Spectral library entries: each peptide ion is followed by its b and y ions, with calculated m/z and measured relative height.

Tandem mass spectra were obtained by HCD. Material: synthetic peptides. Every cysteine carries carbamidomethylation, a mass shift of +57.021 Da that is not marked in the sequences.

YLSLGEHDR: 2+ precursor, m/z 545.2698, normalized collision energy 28
175.119 5 y1
277.155 27 b2
290.146 2 y2
307.138 2 y5(2+)
363.680 5 y6(2+)
364.187 13 b3
407.196 40 y7(2+)
427.205 6 y3
463.738 16 y8(2+)
556.247 5 y4
613.269 41 y5
726.353 17 y6
813.385 100 y7
915.421 2 b8
926.469 6 y8

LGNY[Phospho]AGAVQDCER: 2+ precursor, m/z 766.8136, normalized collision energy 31
171.113 2 b2
175.119 10 y1
285.156 12 b3
464.192 14 y3
528.185 21 b4
579.219 21 y4
599.223 9 b5
656.244 3 b6
681.761 3 y11(2+)
707.278 47 y5
710.272 10 y12(2+)
727.281 2 b7
806.346 40 y6
826.349 2 b8
877.383 19 y7
934.405 100 y8
1005.442 65 y9
1248.471 14 y10
1419.536 3 y12

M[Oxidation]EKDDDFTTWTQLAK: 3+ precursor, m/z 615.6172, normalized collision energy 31
147.113 30 y1
218.150 32 y2
277.085 8 b2
331.234 21 y3
373.713 6 y6(2+)
375.634 13 b6(2+)
405.180 4 b3
424.237 8 y7(2+)
449.168 4 b7(2+)
459.293 16 y4
499.692 9 b8(2+)
520.207 7 b4
560.340 91 y5
635.234 8 b5
746.420 100 y6
750.261 65 b6
847.467 81 y7
897.329 32 b7
948.515 25 y8
998.377 9 b8
1099.425 9 b9

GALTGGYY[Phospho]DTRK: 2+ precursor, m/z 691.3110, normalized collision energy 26
147.113 4 y1
242.150 22 b3
303.214 2 y2
343.198 26 b4
400.219 7 b5
404.262 13 y3
457.241 3 b6
491.705 8 y7(2+)
519.289 5 y4
520.216 26 y8(2+)
570.740 100 y9(2+)
620.304 3 b7
627.282 55 y10(2+)
662.800 7 y11(2+)
762.318 14 y5
863.333 2 b8
925.382 11 y6
978.360 4 b9
982.403 27 y7
1039.424 69 y8
1140.472 35 y9
1235.509 3 b11
1253.556 4 y10

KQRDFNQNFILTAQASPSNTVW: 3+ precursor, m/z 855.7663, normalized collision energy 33
205.097 100 y1
304.166 22 y2
338.182 2 b5(2+)
395.204 1 b6(2+)
413.262 3 b3
459.233 11 b7(2+)
516.255 21 b8(2+)
519.256 2 y4
528.289 5 b4
589.789 52 b9(2+)
646.331 44 b10(2+)
675.357 4 b5
702.873 23 b11(2+)
753.397 17 b12(2+)
788.915 9 b13(2+)
789.400 14 b6
852.944 17 b14(2+)
888.463 14 b15(2+)
917.459 7 b7
931.979 20 b16(2+)
1024.021 2 b18(2+)
1031.502 6 b8
1081.043 3 b19(2+)
1131.567 3 b20(2+)
1161.553 2 y11
1178.570 6 b9
1181.101 2 b21(2+)
1274.638 1 y12
1291.654 6 b10
1404.738 3 b11

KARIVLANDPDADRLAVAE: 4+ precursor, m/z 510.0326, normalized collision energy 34
148.060 100 y1
219.098 50 y2
284.700 2 b5(2+)
318.166 2 y3
341.242 7 b6(2+)
376.761 9 b7(2+)
433.782 9 b8(2+)
491.296 52 b9(2+)
512.615 9 b14(3+)
550.309 11 b15(3+)
568.393 3 b5
573.988 20 b16(3+)
597.336 3 b11(2+)
607.011 1 b17(3+)
681.477 4 b6
752.514 5 b7
768.418 2 b14(2+)
773.415 2 y7
824.960 4 b15(2+)
844.452 2 y8
860.479 31 b16(2+)
866.557 3 b8
910.013 7 b17(2+)
981.584 12 b9

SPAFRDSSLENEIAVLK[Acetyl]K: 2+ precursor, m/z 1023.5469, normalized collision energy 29
147.113 14 y1
317.218 100 y2
430.302 73 y3
529.371 27 y4
559.299 4 b5
600.408 33 y5
602.783 10 b11(2+)
667.305 77 b12(2+)
674.326 6 b6
713.492 11 y6
723.847 26 b13(2+)
759.365 37 b14(2+)
761.358 4 b7
808.899 12 b15(2+)
956.578 6 y8
961.474 15 b9
1090.516 25 b10
1204.559 6 b11
1333.602 28 b12
1372.768 4 y12
1446.686 21 b13
1517.723 23 b14
1616.792 23 b15
1729.875 20 b16

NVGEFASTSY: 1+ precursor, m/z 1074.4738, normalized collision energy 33
182.081 10 y1
214.119 100 b2
269.113 34 y2
271.140 30 b3
370.161 15 y3
400.183 87 b4
457.193 10 y4
528.230 7 y5
547.251 30 b5
618.288 39 b6
675.298 7 y6
705.320 9 b7

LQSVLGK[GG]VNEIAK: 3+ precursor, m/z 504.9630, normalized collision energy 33
147.113 31 y1
218.150 41 y2
242.150 61 b2
329.182 17 b3
331.234 18 y3
428.250 6 b4
458.267 25 y7(2+)
460.277 14 y4
486.777 28 y8(2+)
541.334 4 b5
543.319 62 y9(2+)
574.320 73 y5
592.854 7 y10(2+)
598.356 3 b6
636.370 15 y11(2+)
673.388 100 y6
700.399 6 y12(2+)
915.526 26 y7
972.547 91 y8
1085.631 44 y9
1184.700 4 y10

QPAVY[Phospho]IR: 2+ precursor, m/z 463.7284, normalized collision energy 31
175.119 15 y1
288.203 16 y2
315.654 6 y4(2+)
399.699 9 y6(2+)
531.233 80 y3
630.301 33 y4
701.338 100 y5
752.338 3 b6
798.391 5 y6

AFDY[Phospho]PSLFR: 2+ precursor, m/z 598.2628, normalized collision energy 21
175.119 4 y1
219.113 38 b2
310.182 1 y5(2+)
322.187 11 y2
334.140 22 b3
431.697 1 y6(2+)
435.271 3 y3
489.210 51 y7(2+)
522.303 3 y4
562.744 44 y8(2+)
577.169 53 b4
619.356 100 y5
674.222 1 b5
862.386 20 y6
874.338 3 b7
977.413 88 y7
1021.407 2 b8

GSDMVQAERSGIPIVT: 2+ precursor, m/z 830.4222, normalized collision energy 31
120.066 3 y1
145.061 1 b2
219.134 19 y2
260.088 14 b3
391.128 7 b4
429.271 40 y4
490.197 6 b5
542.355 1 y5
559.748 6 b11(2+)
616.290 5 b12(2+)
618.255 3 b6
664.817 18 b13(2+)
689.292 2 b7
721.359 3 b14(2+)
770.893 2 b15(2+)
842.509 4 y8
971.552 3 y9
974.436 4 b9
1042.589 9 y10
1061.468 2 b10
1118.490 17 b11
1170.648 16 y11
1231.574 100 b12
1269.716 4 y12
1441.710 11 b14

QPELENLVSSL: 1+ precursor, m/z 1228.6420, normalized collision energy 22
597.288 9 b5
761.404 8 y7
824.415 32 b7
923.483 100 b8
1010.515 27 b9
1097.547 32 b10

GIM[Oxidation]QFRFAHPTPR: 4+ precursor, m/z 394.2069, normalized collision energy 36
171.113 24 b2
175.119 28 y1
235.640 32 y4(2+)
272.172 55 y2
304.169 5 y5(2+)
373.219 25 y3
413.222 5 y7(2+)
468.572 1 y11(3+)
470.272 100 y4
564.807 12 y9(2+)
607.331 7 y5
628.836 4 y10(2+)
678.368 5 y6
825.437 4 y7